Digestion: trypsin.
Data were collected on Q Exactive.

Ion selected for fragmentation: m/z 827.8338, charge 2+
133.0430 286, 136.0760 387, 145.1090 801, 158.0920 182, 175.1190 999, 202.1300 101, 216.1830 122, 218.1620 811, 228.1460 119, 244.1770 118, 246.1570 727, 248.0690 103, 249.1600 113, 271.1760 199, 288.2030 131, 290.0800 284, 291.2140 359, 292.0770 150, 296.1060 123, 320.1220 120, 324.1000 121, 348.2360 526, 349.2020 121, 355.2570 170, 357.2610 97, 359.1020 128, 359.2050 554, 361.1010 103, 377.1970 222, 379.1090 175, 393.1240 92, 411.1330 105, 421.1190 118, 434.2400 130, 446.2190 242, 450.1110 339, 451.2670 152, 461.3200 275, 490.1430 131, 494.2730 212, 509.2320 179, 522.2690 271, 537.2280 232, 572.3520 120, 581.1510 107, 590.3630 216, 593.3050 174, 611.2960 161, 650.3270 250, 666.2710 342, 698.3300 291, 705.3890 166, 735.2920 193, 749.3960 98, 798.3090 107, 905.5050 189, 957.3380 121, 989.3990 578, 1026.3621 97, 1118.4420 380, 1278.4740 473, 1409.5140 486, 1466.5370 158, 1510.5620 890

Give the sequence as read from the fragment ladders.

The precursor sits at m/z 827.8338 with charge 2+, so the neutral mass is 1653.653 Da.

Take water plus a proton (19.018) as the start and read the y series from the C-terminus:
y1 175.1190: +156.1012 = R
y2 288.2030: +113.0840 = L/I
y3 451.2670: +163.0640 = Y
y4 611.2960: +160.0290 = C(+57.02)
y5 698.3300: +87.0340 = S
y7 989.3990: +291.0690 = a gap that may be C(+57.02) + M (this step gives no order)
y8 1118.4420: +129.0430 = E
y9 1278.4740: +160.0320 = C(+57.02)
y10 1409.5140: +131.0400 = M
Remaining mass between the last y ion and MH+: 245.15 = T with the terminal +144.10

The b ions, taken from the N-terminus, build up from a proton (1.007):
b1 246.1570: +245.1497 = T with the terminal +144.10
b2 377.1970: +131.0400 = M
b3 537.2280: +160.0310 = C(+57.02)
b4 666.2710: +129.0430 = E
b6 957.3380: +291.0670 = a gap that may be C(+57.02) + M (this step gives no order)

That gives (+144.10)-TMC(+57.02)E[291.0670 Da]SC(+57.02)YLR; these steps do not settle the rest. Read L as L or I.

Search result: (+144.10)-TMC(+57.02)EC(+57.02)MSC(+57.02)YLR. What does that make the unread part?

291.0670 Da is C(+57.02)M, whose residues add up to 291.071.
The whole peptide comes to 1653.656 Da, against 1653.653 measured.

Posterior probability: 99%
Fragment ions: 133.0430 Imm-C(cam), 136.0760 Imm-Y, 145.1090 cleaved tag, 158.0920 y1-NH3, 175.1190 y1, 218.1620 a1, 246.1570 b1, 248.0690 internal SC(+57.02), 271.1760 y2-NH3, 288.2030 y2, 290.0800 internal C(+57.02)E, 292.0770 internal MC(+57.02), 296.1060 internal C(+57.02)Y-CO, 324.1000 internal C(+57.02)Y, 349.2020 a2, 361.1010 internal C(+57.02)MS-H2O, 377.1970 b2, 379.1090 internal C(+57.02)MS, 393.1240 internal SC(+57.02)Y-H2O, 411.1330 internal SC(+57.02)Y, 421.1190 internal MC(+57.02)E, 434.2400 y3-NH3, 450.1110 internal C(+57.02)EC(+57.02), 451.2670 y3, 509.2320 a3, 537.2280 b3, 581.1510 internal MC(+57.02)EC(+57.02), 611.2960 y4, 666.2710 b4, 698.3300 y5, 957.3380 b6, 989.3990 y7, 1026.3621 b7-H2O, 1118.4420 y8, 1278.4740 y9, 1409.5140 y10